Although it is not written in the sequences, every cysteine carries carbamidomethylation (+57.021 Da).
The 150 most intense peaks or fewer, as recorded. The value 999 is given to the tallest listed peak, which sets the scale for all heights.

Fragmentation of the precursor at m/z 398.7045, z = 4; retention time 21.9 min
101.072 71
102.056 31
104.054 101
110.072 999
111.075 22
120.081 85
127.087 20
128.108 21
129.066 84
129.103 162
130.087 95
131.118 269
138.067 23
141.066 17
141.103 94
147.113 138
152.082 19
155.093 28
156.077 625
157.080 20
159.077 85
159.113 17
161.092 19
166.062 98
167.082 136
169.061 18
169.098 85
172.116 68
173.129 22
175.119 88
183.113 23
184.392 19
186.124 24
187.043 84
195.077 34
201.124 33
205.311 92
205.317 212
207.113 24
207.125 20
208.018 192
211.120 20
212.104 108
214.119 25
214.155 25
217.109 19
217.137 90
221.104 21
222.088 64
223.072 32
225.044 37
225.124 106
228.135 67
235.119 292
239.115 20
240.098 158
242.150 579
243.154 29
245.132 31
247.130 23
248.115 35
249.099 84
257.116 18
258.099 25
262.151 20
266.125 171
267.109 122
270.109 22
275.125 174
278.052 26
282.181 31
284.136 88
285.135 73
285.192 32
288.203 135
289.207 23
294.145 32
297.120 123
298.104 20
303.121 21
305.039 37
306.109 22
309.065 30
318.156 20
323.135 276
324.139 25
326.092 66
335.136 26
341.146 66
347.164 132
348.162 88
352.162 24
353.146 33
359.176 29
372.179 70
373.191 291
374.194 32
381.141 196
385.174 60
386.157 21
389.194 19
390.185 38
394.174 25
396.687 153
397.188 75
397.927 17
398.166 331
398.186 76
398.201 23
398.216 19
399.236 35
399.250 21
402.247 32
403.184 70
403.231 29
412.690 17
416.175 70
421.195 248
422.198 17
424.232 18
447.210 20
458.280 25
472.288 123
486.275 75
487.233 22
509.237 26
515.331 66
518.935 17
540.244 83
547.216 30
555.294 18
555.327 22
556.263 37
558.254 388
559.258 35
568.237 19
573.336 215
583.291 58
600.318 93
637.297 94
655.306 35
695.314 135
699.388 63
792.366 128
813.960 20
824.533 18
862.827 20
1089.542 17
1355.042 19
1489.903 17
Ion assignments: 156.077 [y1], 284.136 [y2], 421.195 [y3], 558.254 [y4], 695.314 [y5], 348.162 [y5(2+)], 792.366 [y6], 396.687 [y6(2+)], 447.210 [y7(2+)], 242.150 [b2], 373.191 [b3], 486.275 [b4], 600.318 [b5], 699.388 [b6], 138.067 [y1-H2O], 266.125 [y2-H2O], 267.109 [y2-NH3], 403.184 [y3-H2O], 540.244 [y4-H2O], 225.124 [b2-NH3], 583.291 [b5-NH3], 214.155 [a2], 458.280 [a4], 173.129 [internal VT-CO], 183.113 [internal VT-H2O], 186.124 [internal NV-CO], 201.124 [internal VT], 207.125 [internal PH-CO], 214.119 [internal NV], 217.137 [internal ML-CO], 228.135 [internal LN], 235.119 [internal PH], 245.132 [internal ML], 247.130 [internal HH-CO], 275.125 [internal HH], 359.176 [internal MLN], 372.179 [internal PHH], 487.233 [internal QMLN], 509.237 [internal PHHH], 637.297 [internal PHHHQ], 101.072 [imm. Q], 104.054 [imm. M], 110.072 [imm. H], 111.075 [imm. H 13C], 157.080 [y1 13C], 243.154 [b2 13C], 374.194 [b3 13C], 397.188 [y6(2+) 13C], 422.198 [y3 13C], 559.258 [y4 13C]
Putative IDs:
1. LQMLNVTPHHHQH: confident
Mods: none
Calculated mass: 1590.7838 Da
Error: +3.2 ppm
Matched intensity: 50%
Backbone bonds with an ion: 11 of 12

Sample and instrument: This one is from Homo sapiens. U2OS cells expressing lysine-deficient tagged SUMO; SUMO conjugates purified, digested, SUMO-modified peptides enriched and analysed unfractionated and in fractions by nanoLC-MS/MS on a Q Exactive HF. The sample: strain: U2OS; material: cells; method: Q Exactive HF; fraction: F2. Fragmentation type: HCD.